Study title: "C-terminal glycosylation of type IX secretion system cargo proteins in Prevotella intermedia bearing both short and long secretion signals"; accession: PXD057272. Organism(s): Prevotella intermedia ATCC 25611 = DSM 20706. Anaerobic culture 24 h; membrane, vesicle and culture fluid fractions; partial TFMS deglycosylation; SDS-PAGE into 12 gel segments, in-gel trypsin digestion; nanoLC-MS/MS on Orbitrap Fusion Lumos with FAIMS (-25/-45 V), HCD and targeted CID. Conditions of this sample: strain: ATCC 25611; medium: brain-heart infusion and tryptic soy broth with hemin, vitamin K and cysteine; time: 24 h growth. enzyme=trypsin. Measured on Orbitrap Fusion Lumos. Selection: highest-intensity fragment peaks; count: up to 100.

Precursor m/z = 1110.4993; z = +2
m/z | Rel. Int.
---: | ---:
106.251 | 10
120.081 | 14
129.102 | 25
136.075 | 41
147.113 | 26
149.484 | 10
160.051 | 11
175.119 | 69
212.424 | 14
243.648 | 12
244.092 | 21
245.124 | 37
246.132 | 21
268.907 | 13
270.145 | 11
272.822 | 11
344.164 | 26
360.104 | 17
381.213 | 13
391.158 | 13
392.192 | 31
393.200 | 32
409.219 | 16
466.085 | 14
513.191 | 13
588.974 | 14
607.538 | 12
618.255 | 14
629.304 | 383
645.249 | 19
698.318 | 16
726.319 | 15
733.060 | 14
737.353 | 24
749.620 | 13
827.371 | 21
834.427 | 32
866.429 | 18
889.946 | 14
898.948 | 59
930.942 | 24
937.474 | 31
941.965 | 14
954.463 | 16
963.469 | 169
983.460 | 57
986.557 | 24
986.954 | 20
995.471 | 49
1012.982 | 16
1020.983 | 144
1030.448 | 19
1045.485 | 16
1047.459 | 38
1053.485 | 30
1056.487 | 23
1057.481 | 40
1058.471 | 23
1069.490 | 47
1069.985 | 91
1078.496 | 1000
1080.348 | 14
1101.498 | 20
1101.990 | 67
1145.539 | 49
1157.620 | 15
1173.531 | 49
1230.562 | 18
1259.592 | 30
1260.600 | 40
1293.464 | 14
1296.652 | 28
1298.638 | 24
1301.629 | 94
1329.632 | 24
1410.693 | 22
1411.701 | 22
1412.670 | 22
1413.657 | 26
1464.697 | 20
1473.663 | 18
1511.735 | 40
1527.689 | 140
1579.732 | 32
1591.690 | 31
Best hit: DDEERTNTLVGVM(ox)DGYFSR
Confidence: high, 99%
Modifications: oxidation on M13; Error: +1.8 ppm
Peak labels:
mz,ion
175.119,y1
409.219,y3
629.304,y5
1047.459,y9
866.429,y15++
930.942,y16++
995.471,y17++
360.104,b3
645.249,b5
1173.531,b10
1230.562,b11
1329.632,b12
1591.690,b14
245.124,y2-NH3
392.192,y3-NH3
726.319,y6-H2O
827.371,y7-CH4SO
983.460,y9-CH4SO
1296.652,y12-CH4SO
1410.693,y13-CH4SO
834.427,y15-CH4SO++
898.948,y16-CH4SO++
963.469,y17-CH4SO++
986.954,y17-NH3++
1412.670,b13-CH4SO
1527.689,b14-CH4SO
1145.539,a10
1301.629,a12
1078.496,precursor-CH4SO++
1101.498,precursor-H2O++
1101.990,precursor-NH3++
120.081,imm F
136.075,imm Y
1411.701,y13-CH4SO iso1